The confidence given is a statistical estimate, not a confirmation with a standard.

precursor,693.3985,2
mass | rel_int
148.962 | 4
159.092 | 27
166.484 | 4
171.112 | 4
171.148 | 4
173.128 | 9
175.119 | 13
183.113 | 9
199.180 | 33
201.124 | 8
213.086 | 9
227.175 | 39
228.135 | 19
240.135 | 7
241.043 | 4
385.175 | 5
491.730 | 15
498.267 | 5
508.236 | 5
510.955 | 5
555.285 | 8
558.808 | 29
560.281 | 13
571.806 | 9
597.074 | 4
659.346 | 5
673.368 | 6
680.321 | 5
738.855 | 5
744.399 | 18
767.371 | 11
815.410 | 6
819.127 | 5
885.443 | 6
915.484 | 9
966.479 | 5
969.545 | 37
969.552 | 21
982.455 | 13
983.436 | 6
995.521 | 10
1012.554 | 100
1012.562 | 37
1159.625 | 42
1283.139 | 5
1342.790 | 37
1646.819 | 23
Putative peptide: LLFPK[+43.0058]AEQAGLR (probable)
Modified residues: carbamylation on K5 | Molecular formula: C63H104N18O17 | Precursor mass error: -0.2 ppm | Intensity explained: 40% | Cleavages seen: 5 of 11 | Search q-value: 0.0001 | Precursor neutral mass: 1384.782 Da | Residues whose order the peaks leave open: P4-K5, E7-L11
Annotation:
  175.119 y1
  673.368 y6
  744.399 y7
  1012.554 y9
  1159.625 y10
  227.175 b2
  995.521 y9-NH3
  498.267 y9-NH3^2
  571.806 y10-NH3^2
  199.180 a2
  171.112 int. GL

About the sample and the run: Sample species: Pseudomonas aeruginosa BWHPSA046. Sample conditions: strain: PAO1; material: total cell lysate; extract: streptavidin enrichment of desthiobiotin-clicked proteins. Enzyme: trypsin. Measured on Q Exactive Plus. The software merged each recognised isotope cluster into one peak at charge 1.